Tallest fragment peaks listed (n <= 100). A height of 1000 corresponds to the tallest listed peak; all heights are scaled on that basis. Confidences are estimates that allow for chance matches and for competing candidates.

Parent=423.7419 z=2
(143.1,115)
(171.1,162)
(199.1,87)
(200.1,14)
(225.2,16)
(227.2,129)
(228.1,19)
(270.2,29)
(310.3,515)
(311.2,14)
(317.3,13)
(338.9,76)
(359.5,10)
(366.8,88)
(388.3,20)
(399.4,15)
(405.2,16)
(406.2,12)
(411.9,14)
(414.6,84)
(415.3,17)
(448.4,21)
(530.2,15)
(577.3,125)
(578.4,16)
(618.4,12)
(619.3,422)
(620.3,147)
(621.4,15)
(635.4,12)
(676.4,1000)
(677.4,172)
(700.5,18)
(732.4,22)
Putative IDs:
  AVVEMGLK - almost certain
Share of listed intensity explained: 53% | Bond coverage: 6 of 7
Fragment assignments:
- 676.4: y6
- 677.4: y6 isotope
- 171.1: b2
- 577.3: y5
- 143.1: a2
- 414.6: precursor-18(2+)
- 338.9: y6(2+)
- 270.2: b3
- 448.4: y4
- 388.3: y7(2+)
- 700.5: b7
- 578.4: y5 isotope
- 317.3: y3

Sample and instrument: Species in the dataset: Bathymodiolus thermophilus and Bathymodiolus azoricus. Conditions of this sample: material: gill tissue. Digest: trypsin. Fragment m/z values are accurate only to about 0.5.